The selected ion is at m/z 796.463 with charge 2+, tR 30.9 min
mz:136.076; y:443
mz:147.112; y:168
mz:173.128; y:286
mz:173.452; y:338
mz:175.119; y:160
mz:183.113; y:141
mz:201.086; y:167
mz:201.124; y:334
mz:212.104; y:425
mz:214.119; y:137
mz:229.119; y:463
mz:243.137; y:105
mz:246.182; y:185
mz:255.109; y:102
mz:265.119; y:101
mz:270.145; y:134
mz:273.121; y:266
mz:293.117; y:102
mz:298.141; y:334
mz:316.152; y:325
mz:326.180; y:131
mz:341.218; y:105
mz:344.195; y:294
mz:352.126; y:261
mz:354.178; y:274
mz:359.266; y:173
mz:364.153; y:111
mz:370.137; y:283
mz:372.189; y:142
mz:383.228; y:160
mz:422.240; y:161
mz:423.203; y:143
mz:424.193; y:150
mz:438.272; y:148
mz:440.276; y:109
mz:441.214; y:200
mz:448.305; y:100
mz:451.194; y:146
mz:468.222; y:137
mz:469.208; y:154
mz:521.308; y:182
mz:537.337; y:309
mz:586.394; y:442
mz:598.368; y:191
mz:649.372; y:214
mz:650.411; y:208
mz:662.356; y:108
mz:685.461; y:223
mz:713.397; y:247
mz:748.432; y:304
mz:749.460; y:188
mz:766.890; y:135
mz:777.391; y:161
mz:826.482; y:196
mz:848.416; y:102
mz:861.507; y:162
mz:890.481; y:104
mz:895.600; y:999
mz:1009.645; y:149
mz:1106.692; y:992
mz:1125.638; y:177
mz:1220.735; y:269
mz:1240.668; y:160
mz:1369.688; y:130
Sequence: GTGGVNPNPLVGAVIVK
Confidence: firm
Mods: none
Formula: C71H122N20O21
Cleavages seen: 10 of 16
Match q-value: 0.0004
Stretches of unproven order: G1-G4, P9-L10, G12-V14
Assignments:
y1	147.112
internal-GGV	214.119
y2	246.182
b4-H2O	255.109
b4	273.121
internal-LVGA	341.218
a5	344.195
b5-H2O	354.178
y3	359.266
b5	372.189
internal-PNPL	422.240
internal-NPNP	423.203
internal-PLVGA	438.272
y9^2+	448.305
b6-H2O	468.222
b6-NH3	469.208
internal-PNPLV	521.308
internal-PLVGAV	537.337
y6	586.394
y7	685.461
y9	895.600
y10	1009.645
y11	1106.692
y12	1220.735

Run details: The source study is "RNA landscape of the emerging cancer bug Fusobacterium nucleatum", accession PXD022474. Biological source: Fusobacterium nucleatum subsp. nucleatum ATCC 23726. Recorded for this sample: strain: ATCC 23726. Proteins were cut into peptides with trypsin. Instrument and fragmentation method: Orbitrap Fusion, HCD.